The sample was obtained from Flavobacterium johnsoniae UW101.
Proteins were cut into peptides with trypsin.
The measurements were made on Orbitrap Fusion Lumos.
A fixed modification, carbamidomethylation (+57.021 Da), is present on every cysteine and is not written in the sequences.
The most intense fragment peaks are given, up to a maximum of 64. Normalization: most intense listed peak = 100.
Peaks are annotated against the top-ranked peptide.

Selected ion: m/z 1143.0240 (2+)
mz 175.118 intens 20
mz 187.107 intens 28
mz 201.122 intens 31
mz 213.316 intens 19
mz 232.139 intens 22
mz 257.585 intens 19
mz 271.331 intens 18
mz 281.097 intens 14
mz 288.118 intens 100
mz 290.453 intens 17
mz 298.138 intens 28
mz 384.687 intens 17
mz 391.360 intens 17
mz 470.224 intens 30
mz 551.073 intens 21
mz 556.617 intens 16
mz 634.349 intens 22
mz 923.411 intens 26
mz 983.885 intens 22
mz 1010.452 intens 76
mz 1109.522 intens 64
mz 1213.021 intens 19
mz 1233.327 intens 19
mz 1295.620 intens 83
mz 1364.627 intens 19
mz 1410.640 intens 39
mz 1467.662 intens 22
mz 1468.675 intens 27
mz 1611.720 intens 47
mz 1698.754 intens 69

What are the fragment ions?
175.118 -> y1 +R, 232.139 -> y2 +G, 634.349 -> y6, 923.411 -> y8 +CE, 1010.452 -> y9 +S, 1109.522 -> y10 +V, 1295.620 -> y12 +SV, 1410.640 -> y13 +N[+0.9840], 1467.662 -> y14 +G, 1611.720 -> y16 +GS, 1698.754 -> y17 +S, 288.118 -> b3 +TAD, 470.224 -> b5-H2O, 187.107 -> internal VS, 201.122 -> internal VT, 1468.675 -> y14 iso1

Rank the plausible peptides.
TADVTVSGSGN[+0.9840]SVVSCETSLTGR
Confidence: 0.98

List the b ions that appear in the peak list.
b3.

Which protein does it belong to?
Putative auto-transporter adhesin head GIN domain-containing protein (Fjoh_2749, A5FGA3), residues 189 to 211.

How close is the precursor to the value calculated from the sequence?
Calculation gives m/z 1143.0317, hence an error of -6.8 ppm.

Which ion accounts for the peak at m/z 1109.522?
Assignment for m/z 1109.522: y10, i.e. the last 10 residues (VSCETSLTGR), charge 1+.